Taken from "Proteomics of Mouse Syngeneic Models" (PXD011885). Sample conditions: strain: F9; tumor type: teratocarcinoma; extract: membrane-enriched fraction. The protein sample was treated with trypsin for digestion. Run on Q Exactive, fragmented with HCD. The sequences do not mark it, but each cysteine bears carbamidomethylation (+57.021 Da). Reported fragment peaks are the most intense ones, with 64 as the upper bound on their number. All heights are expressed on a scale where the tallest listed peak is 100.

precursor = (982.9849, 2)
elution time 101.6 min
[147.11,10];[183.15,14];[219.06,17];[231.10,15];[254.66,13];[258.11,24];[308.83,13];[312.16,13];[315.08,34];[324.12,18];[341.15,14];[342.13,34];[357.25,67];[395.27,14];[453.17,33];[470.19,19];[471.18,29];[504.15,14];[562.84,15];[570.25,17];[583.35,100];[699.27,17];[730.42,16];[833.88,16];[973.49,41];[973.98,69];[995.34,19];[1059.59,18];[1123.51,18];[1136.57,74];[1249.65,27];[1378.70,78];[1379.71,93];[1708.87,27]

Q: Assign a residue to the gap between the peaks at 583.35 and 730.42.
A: The spacing comes out at 147.07. That corresponds to phenylalanine (F), residue mass 147.07.

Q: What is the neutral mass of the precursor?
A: 1963.955 Da, from (m/z − 1.00728) × 2.

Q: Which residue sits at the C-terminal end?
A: K, lysine.

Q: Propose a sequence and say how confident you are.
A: QETEVELYNEFPEPIK - 0.99

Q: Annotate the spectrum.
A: y5+ 583.35, y11+ isotope 1379.71, y11+ 1378.70, y9+ 1136.57, prec-H2O++ 973.98, y3+ 357.25, b3-NH3+ 342.13, b4-NH3+ 471.18, y10+ 1249.65, b2+ 258.11, b4-H2O+ 470.19, b5-NH3+ 570.25, y6+ 730.42, internal ET 231.10, b3-H2O+ 341.15, y1+ 147.11

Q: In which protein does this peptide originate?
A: Ras-related protein Rab-7a (Rab7a, P51150), residues 176 to 191.

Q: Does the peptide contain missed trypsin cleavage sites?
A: None present.

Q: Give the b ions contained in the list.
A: b2.

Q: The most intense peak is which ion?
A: Ion: y5+. m/z: 583.35. Corresponds to the last 5 residues (PEPIK), charge 1+.